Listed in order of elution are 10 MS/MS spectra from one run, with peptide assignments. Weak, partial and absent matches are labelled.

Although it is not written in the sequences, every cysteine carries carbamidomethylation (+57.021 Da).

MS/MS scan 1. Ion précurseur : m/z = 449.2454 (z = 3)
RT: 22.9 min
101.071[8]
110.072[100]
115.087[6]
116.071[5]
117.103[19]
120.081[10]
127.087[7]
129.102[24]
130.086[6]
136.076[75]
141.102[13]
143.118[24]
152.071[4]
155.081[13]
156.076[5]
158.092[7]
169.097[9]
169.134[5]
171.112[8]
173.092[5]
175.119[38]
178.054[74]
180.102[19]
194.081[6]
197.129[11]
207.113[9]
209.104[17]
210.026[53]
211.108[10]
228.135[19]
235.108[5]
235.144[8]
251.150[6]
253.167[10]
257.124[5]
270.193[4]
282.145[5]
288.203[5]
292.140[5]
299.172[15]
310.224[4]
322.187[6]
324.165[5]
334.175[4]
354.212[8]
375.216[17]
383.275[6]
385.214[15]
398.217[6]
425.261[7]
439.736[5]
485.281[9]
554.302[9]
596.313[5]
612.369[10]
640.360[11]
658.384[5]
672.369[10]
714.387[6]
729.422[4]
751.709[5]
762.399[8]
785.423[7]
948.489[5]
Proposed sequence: FSLASSLTNHLR (0.20) or IM(ox)AHLAHELHR selected as M+2 (0.15) or another sequence or form (0.65)
The evidence is split between these peptides.
Explained peaks for the leading candidate: y1 at 175.119 | y2 at 288.203 | y3 at 425.261 | b2 at 235.108 | y1-NH3 at 158.092 | y2-H2O at 270.193 | a2 at 207.113 | imm(H) at 110.072 | imm(F) at 120.081

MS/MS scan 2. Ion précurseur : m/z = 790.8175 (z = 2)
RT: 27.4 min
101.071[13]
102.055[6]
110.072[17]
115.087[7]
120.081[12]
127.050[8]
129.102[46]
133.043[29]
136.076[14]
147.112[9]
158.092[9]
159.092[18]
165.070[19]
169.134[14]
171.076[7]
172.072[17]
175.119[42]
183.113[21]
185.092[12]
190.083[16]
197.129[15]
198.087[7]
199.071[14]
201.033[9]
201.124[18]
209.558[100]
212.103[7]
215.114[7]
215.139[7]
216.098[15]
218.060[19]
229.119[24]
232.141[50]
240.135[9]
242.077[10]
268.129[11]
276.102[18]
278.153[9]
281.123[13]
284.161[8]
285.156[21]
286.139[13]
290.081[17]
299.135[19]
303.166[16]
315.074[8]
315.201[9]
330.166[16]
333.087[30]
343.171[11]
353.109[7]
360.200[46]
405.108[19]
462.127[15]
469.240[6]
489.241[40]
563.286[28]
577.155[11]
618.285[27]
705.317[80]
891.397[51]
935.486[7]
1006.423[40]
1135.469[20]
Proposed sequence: LN(deam)GCEDWSEEQGR (0.99)
Modifications: deamidation on N2 | Molecular formula: C63H93N19O27S | Matched intensity: 52% | Backbone bonds with an ion: 11 of 12
Explained peaks: y1 at 175.119 | y2 at 232.141 | y3 at 360.200 | y4 at 489.241 | y5 at 618.285 | y6 at 705.317 | y7 at 891.397 | y8 at 1006.423 | y9 at 1135.469 | b2 at 229.119 | b3 at 286.139 | y1-NH3 at 158.092 | y2-NH3 at 215.114 | y3-NH3 at 343.171 | b3-H2O at 268.129 | a2 at 201.124 | int GC at 218.060 | int CE at 290.081 | int N(deam)GC at 333.087 | int CED at 405.108 | int N(deam)GCE at 462.127 | imm(Q) at 101.071 | imm(E) at 102.055 | imm(C(cam)) at 133.043 | imm(W) at 159.092

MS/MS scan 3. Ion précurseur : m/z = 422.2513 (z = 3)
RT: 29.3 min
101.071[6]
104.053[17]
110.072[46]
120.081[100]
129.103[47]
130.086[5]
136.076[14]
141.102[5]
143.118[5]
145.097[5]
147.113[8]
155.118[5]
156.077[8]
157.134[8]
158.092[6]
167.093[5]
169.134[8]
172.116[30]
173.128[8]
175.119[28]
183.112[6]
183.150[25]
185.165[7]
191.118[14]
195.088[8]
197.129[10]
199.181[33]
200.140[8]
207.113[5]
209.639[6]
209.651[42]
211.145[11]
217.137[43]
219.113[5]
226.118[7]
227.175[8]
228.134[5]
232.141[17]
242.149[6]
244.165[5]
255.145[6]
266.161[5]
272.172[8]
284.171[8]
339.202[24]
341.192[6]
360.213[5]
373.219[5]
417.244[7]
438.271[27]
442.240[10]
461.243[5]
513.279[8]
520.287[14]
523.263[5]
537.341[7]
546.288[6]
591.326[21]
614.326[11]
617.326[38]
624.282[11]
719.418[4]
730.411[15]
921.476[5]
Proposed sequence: VPIQVLTATGHK selected as M+1 (0.98)
Modifications: none | Molecular formula: C57H98N16O16 | Matched intensity: 24% | Backbone bonds with an ion: 9 of 11
Explained peaks: y1 at 147.113 | y2 at 284.171 | y3 at 341.192 | y4 at 442.240 | y5 at 513.279 | y6 at 614.326 | b2 at 197.129 | b4 at 438.271 | b5 at 537.341 | y1-H2O at 129.103 | y1-NH3 at 130.086 | y2-H2O at 266.161 | a2 at 169.134 | imm(Q) at 101.071 | imm(H) at 110.072

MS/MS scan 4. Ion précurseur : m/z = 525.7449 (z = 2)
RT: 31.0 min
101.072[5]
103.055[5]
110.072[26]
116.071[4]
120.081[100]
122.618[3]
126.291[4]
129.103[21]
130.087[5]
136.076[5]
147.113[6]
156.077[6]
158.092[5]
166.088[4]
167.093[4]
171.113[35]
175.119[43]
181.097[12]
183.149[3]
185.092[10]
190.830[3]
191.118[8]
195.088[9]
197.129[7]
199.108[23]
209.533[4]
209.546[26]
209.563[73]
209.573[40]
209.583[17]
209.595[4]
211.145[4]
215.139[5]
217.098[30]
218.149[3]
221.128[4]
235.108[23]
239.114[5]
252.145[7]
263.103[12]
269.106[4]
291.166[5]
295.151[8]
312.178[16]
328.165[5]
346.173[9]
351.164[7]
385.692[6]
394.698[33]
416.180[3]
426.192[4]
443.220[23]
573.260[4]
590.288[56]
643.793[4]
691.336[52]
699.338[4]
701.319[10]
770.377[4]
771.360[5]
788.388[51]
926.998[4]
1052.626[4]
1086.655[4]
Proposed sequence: FDPTFMHR (0.99)
Modifications: none | Molecular formula: C48H67N13O12S | Matched intensity: 59% | Backbone bonds with an ion: 6 of 7
Explained peaks: y1 at 175.119 | y2 at 312.178 | y3 at 443.220 | y4 at 590.288 | y5 at 691.336 | y5^2 at 346.173 | y6 at 788.388 | y6^2 at 394.698 | b2 at 263.103 | y1-NH3 at 158.092 | y2-NH3 at 295.151 | y3-NH3 at 426.192 | y4-NH3 at 573.260 | y6-H2O at 770.377 | y6-NH3 at 771.360 | y6-H2O^2 at 385.692 | a2 at 235.108 | int PT-CO at 171.113 | int PT-H2O at 181.097 | int PT at 199.108 | int MH at 269.106 | imm(H) at 110.072 | imm(F) at 120.081

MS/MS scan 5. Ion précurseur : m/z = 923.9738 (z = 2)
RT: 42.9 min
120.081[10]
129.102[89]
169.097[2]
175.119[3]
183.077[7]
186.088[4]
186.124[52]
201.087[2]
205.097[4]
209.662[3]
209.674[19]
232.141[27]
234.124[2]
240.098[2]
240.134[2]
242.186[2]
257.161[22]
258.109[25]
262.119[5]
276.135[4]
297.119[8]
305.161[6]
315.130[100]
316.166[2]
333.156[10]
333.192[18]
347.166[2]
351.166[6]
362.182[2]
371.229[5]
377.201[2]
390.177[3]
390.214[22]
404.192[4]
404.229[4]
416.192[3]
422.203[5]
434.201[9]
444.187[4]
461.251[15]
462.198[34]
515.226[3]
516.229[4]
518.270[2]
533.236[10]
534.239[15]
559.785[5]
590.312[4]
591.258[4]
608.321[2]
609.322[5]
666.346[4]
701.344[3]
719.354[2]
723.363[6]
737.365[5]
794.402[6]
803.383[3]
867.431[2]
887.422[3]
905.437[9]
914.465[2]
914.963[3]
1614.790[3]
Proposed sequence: IKELEDLLEMERDGR selected as M+1 (0.75) or another sequence or form (0.25)
Explained peaks: y1 at 175.119 | y2 at 232.141 | y3 at 347.166 | y9^2 at 559.785 | b2 at 242.186 | b3 at 371.229 | b13 at 1614.790 | p-H2O^2 at 914.465 | p-NH3^2 at 914.963

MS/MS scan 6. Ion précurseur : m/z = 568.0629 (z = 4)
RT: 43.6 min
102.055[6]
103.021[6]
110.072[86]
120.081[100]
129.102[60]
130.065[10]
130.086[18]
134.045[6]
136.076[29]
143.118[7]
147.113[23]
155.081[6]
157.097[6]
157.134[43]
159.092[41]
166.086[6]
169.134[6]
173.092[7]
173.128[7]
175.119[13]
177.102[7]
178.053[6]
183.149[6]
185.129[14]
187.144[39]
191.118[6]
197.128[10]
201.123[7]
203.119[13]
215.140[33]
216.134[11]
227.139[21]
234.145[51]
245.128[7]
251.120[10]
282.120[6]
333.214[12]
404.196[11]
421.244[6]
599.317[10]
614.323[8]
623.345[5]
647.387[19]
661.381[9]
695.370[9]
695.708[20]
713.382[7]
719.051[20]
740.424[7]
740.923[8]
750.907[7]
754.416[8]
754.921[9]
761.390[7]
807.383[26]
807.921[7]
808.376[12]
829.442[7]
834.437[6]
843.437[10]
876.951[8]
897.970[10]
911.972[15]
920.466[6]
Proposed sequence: LATDALRDRLPVWFGSHVSK selected as M+1 (0.90)
Modifications: none | Molecular formula: C103H162N30O28 | Matched intensity: 58% | Backbone bonds with an ion: 9 of 19
Explained peaks: y1 at 147.113 | y2 at 234.145 | y3 at 333.214 | y6 at 614.323 | y7 at 761.390 | y16^3 at 623.345 | y18^3 at 695.370 | y19^3 at 719.051 | b2 at 185.129 | b12^2 at 661.381 | b13^2 at 754.416 | y1-H2O at 129.102 | y1-NH3 at 130.086 | y2-H2O at 216.134 | a2 at 157.134 | int AT-H2O at 155.081 | int PV-CO at 169.134 | int AT at 173.092 | int PV at 197.128 | int GSH at 282.120 | imm(H) at 110.072 | imm(F) at 120.081 | imm(W) at 159.092 | y18^3 iso1 at 695.708 | b13^2 iso1 at 754.921

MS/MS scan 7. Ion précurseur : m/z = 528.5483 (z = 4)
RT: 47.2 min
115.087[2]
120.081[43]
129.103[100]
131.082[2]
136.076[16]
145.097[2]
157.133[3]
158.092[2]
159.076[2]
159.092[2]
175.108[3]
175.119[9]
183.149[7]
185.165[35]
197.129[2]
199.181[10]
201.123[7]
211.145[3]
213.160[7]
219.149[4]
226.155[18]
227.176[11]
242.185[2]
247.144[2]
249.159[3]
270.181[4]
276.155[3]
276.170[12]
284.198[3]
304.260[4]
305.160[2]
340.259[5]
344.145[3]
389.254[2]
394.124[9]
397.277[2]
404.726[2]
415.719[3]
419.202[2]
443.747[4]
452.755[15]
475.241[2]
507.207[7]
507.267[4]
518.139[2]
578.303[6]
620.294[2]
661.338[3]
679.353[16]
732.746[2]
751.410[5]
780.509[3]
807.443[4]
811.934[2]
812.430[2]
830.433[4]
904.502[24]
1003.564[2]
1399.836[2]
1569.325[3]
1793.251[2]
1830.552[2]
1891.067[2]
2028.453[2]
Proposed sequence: IVFKLYDDLVPKTAANFR selected as M+1 (0.99)
Modifications: none | Molecular formula: C100H156N24O26 | Matched intensity: 55% | Backbone bonds with an ion: 9 of 17
Explained peaks: y1 at 175.119 | y4 at 507.267 | y5 at 578.303 | y6 at 679.353 | y7 at 807.443 | y8 at 904.502 | y8^2 at 452.755 | y9 at 1003.564 | y14^2 at 811.934 | b2 at 213.160 | y1-NH3 at 158.092 | y2-NH3 at 305.160 | y3-NH3 at 419.202 | y6-H2O at 661.338 | y8-H2O^2 at 443.747 | a2 at 185.165 | int VP at 197.129 | int VF-CO at 219.149 | int PK at 226.155 | int KL at 242.185 | int VF at 247.144 | int FK at 276.170 | int DDL at 344.145 | int FKL at 389.254 | int YDD at 394.124 | int LYDD at 507.207 | imm(F) at 120.081 | imm(Y) at 136.076 | y14^2 iso1 at 812.430

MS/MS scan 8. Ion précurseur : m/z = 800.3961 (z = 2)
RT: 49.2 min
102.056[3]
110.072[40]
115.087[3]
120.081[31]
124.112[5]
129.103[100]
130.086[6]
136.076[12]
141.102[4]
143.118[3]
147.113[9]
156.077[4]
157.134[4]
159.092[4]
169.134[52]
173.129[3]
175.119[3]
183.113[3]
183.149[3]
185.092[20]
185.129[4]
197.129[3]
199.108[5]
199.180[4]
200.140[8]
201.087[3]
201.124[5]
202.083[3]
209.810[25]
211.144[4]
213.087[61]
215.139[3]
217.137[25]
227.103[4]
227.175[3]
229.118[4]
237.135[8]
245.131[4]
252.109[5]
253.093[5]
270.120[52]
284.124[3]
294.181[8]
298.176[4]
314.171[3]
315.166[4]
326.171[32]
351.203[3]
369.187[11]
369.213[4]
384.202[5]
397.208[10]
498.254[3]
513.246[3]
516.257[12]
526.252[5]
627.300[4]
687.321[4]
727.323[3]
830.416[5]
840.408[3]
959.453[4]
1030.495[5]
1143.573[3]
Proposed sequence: LMPDLAESNIFVHN (0.99)
Modifications: none | Molecular formula: C71H110N18O22S | Matched intensity: 38% | Backbone bonds with an ion: 8 of 13
Explained peaks: y2 at 270.120 | y3 at 369.187 | y4 at 516.257 | y7 at 830.416 | y8 at 959.453 | y9 at 1030.495 | y10 at 1143.573 | b2 at 245.131 | y2-H2O at 252.109 | y2-NH3 at 253.093 | a2 at 217.137 | int LAE at 314.171 | int SNI at 315.166 | int PDL at 326.171 | int FVH at 384.202 | int PDLA at 397.208 | int PDLAE at 526.252 | imm(E) at 102.056 | imm(H) at 110.072 | imm(F) at 120.081

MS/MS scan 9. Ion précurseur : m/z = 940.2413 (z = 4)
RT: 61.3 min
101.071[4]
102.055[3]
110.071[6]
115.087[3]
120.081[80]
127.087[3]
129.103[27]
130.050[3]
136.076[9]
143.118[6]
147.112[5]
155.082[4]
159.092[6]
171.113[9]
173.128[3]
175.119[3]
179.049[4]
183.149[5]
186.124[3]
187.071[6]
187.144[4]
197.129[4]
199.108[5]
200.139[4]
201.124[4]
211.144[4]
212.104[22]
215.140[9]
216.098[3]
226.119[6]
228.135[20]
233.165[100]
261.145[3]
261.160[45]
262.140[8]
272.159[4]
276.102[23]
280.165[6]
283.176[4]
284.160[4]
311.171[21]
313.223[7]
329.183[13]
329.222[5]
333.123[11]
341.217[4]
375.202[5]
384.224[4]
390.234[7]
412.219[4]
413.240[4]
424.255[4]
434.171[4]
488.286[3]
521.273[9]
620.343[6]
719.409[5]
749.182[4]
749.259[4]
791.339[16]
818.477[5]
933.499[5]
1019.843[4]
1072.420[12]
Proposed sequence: LFIGGLTPNVTEDDLKGHFGQWGELVDVVVMKDK selected as M+1 (0.90)
Modifications: none | Molecular formula: C171H266N42O51S | Matched intensity: 74% | Backbone bonds with an ion: 10 of 33
Explained peaks: y1 at 147.112 | y2 at 262.140 | y3 at 390.234 | y4 at 521.273 | y5 at 620.343 | y6 at 719.409 | y7 at 818.477 | y8 at 933.499 | b2 at 261.160 | b5 at 488.286 | y1-H2O at 129.103 | a2 at 233.165 | int IG-CO at 143.118 | int IG at 171.113 | int VT-CO at 173.128 | int KG at 186.124 | int GE at 187.071 | int LT-CO at 187.144 | int LT-H2O at 197.129 | int TP at 199.108 | int VT at 201.124 | int PN at 212.104 | int LT at 215.140 | int IGG at 228.135 | int GLT at 272.159 | int PNV at 311.171 | int GGLT at 329.183 | int IGGL at 341.217 | int FIGG at 375.202 | int TPNV at 412.219 | int VDVV at 413.240 | imm(Q) at 101.071 | imm(E) at 102.055 | imm(H) at 110.071 | imm(F) at 120.081 | imm(W) at 159.092

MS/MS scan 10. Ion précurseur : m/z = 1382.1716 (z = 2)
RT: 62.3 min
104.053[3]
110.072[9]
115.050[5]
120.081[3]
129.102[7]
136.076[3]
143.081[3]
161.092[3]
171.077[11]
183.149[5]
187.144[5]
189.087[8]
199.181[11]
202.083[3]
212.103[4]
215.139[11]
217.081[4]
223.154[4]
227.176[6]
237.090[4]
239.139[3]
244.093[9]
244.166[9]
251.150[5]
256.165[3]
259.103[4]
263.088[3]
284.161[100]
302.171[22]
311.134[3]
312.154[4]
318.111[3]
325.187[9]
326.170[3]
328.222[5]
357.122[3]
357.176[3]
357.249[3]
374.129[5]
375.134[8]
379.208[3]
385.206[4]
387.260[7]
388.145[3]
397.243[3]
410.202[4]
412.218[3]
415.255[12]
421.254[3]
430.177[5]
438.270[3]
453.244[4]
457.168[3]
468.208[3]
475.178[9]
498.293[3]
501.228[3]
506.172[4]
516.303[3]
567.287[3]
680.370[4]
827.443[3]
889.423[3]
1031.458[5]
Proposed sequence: STLITDGNSPINLFSTAHGLIGGEMMS (0.85) or another sequence or form (0.15)
Modifications: none | Molecular formula: C118H191N31O41S2 | Matched intensity: 74% | Backbone bonds with an ion: 7 of 26
Explained peaks: y2 at 237.090 | y10 at 1031.458 | b2 at 189.087 | b3 at 302.171 | b4 at 415.255 | b5 at 516.303 | b9 at 889.423 | b2-H2O at 171.077 | b3-H2O at 284.161 | b4-H2O at 397.243 | b5-H2O at 498.293 | a2 at 161.092 | a4 at 387.260 | int GG at 115.050 | int TL-CO at 187.144 | int LI-CO at 199.181 | int NS at 202.083 | int TL at 215.139 | int TD at 217.081 | int LI at 227.176 | int GGE at 244.093 | int GNS at 259.103 | int MM at 263.088 | int GEM at 318.111 | int PIN at 325.187 | int TLI at 328.222 | int IGGE at 357.176 | int DGNS at 374.129 | int GGEM at 375.134 | int AHGL at 379.208 | int TDGN at 388.145 | int NSPI at 412.218 | int HGLI at 421.254 | int PINL at 438.270 | imm(M) at 104.053 | imm(H) at 110.072 | imm(F) at 120.081

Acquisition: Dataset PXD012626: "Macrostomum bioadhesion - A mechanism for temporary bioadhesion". The sample under study is from Macrostomum lignano. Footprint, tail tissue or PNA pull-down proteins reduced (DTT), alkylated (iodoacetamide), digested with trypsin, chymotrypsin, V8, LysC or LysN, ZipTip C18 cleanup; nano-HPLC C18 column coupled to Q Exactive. The sample: strain: DV1. The peptides result from digestion with trypsin. Instrument: Q Exactive, HCD.